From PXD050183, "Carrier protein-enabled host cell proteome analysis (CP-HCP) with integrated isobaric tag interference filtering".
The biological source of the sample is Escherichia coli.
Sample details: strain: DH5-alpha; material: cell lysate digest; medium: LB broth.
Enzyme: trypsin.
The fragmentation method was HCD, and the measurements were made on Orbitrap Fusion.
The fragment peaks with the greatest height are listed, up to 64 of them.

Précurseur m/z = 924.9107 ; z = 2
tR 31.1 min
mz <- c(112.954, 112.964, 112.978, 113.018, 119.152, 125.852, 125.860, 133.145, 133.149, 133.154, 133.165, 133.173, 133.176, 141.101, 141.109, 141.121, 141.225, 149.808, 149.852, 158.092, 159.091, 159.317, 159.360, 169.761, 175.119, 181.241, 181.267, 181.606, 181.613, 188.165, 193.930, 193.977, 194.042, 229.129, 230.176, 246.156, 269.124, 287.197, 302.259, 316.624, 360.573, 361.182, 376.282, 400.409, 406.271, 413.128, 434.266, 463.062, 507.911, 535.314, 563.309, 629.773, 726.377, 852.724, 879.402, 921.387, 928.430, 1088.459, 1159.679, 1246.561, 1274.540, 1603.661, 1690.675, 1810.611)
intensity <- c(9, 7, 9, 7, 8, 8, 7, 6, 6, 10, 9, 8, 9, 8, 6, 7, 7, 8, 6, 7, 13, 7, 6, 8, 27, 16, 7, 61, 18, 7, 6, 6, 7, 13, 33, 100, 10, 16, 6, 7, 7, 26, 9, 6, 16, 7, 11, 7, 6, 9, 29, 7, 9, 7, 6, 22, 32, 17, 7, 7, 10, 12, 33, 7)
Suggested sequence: [TMT6plex]-GFEYSDC[Carbamidomethyl]WVDDAR
Assignment confidence: 99%
Alternatives: none
Elemental formula: C78[13C]4H114N19[15N]O27S | Calculated mass: 1847.7988 Da | Precursor mass error: +4.4 ppm | Matched intensity: 42% | From protein: Aerobic glycerol-3-phosphate dehydrogenase (glpD, P13035) | Position in protein: 138-150 | Species: Escherichia coli | Measured neutral mass: 1847.807 Da
Annotation: 158.092 y1-NH3+ | 159.091 immonium W | 175.119 y1+ | 229.129 y2-NH3+ | 246.156 y2+ | 361.182 y3+ | 406.271 a2+ | 434.266 b2+ | 535.314 a3+ | 563.309 b3+ | 726.377 b4+ | 921.387 y7+ | 928.430 b6+ | 1088.459 b7+ | 1274.540 b8+ | 1603.661 b11+